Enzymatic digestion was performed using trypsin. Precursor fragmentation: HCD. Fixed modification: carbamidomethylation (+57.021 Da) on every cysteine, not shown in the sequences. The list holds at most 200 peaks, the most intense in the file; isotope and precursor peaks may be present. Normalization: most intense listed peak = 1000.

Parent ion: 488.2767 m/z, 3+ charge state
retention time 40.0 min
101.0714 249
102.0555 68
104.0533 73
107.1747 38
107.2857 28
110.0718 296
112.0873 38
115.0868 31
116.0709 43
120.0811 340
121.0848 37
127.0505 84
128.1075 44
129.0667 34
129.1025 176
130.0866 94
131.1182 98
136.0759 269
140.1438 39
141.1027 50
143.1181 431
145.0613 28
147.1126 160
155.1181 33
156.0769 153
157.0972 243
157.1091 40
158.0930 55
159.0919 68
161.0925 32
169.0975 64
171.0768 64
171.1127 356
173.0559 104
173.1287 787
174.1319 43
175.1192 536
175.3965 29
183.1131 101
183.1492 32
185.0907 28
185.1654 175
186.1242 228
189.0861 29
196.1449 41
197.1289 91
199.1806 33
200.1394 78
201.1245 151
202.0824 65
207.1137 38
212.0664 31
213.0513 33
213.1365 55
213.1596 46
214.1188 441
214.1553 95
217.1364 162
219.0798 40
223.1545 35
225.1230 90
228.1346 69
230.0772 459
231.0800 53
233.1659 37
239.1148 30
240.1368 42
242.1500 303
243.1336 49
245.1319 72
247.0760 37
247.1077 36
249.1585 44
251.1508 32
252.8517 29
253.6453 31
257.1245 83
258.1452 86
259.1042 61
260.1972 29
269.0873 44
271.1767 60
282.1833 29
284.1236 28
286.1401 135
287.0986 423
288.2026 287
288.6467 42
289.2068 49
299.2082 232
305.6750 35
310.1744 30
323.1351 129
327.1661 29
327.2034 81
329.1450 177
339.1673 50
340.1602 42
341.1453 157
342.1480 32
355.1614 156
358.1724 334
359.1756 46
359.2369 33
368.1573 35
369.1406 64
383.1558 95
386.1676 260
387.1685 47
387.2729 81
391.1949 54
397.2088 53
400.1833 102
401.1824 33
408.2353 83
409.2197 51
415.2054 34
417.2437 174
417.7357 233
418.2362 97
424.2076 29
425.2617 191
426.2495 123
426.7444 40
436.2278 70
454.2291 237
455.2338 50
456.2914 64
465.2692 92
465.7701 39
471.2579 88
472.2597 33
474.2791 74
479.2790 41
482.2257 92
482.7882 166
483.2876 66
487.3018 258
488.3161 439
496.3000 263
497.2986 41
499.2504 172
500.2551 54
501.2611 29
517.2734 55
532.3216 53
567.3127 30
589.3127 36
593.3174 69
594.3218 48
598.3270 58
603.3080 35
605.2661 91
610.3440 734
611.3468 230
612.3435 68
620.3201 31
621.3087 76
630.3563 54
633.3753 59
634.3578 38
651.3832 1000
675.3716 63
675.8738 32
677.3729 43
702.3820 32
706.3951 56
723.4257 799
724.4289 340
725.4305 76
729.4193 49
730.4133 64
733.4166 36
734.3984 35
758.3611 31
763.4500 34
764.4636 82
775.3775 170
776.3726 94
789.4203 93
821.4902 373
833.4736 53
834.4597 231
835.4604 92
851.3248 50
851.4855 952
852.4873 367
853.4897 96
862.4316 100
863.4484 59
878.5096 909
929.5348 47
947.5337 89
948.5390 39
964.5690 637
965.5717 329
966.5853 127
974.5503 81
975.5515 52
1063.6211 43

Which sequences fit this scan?
LGDNVIQINAHLR
Estimated confidence: 99%

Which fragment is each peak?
[(101.0714, "immonium Q"), (110.0718, "immonium H"), (112.0873, "immonium R-NH3"), (143.1181, "a_2"), (157.1091, "y_1-H2O"), (158.0930, "y_1-NH3"), (171.1127, "b_2"), (175.1192, "y_1"), (213.1365, "y_3^2"), (240.1368, "y_4-NH3^2"), (258.1452, "a_3"), (271.1767, "y_2-NH3"), (286.1401, "b_3"), (287.0986, "internal-GDN"), (288.2026, "y_2"), (289.2068, "y_2 M+1"), (305.6750, "y_5^2"), (327.2034, "internal-NVI"), (329.1450, "internal-DNV"), (383.1558, "b_4-NH3"), (386.1676, "internal-GDNV"), (387.1685, "internal-GDNV M+1"), (400.1833, "b_4"), (408.2353, "y_3-NH3"), (417.7357, "y_7-NH3^2"), (418.2362, "y_7-NH3^2 M+1"), (425.2617, "y_3"), (426.2495, "y_7^2"), (436.2278, "internal-INAH"), (471.2579, "a_5"), (472.2597, "a_5 M+1"), (474.2791, "y_8-NH3^2"), (482.2257, "b_5-NH3"), (482.7882, "y_8^2"), (483.2876, "y_8^2 M+1"), (496.3000, "y_4"), (497.2986, "y_4 M+1"), (499.2504, "b_5"), (500.2551, "b_5 M+1"), (501.2611, "b_5 M+2"), (532.3216, "y_9^2"), (593.3174, "y_5-NH3"), (594.3218, "y_5-NH3 M+1"), (610.3440, "y_5"), (611.3468, "y_5 M+1"), (675.3716, "y_12^2"), (675.8738, "y_12^2 M+1"), (706.3951, "y_6-NH3"), (723.4257, "y_6"), (724.4289, "y_6 M+1"), (725.4305, "y_6 M+2"), (834.4597, "y_7-NH3"), (835.4604, "y_7-NH3 M+1"), (851.4855, "y_7"), (852.4873, "y_7 M+1"), (853.4897, "y_7 M+2"), (947.5337, "y_8-NH3"), (948.5390, "y_8-NH3 M+1"), (964.5690, "y_8"), (965.5717, "y_8 M+1")]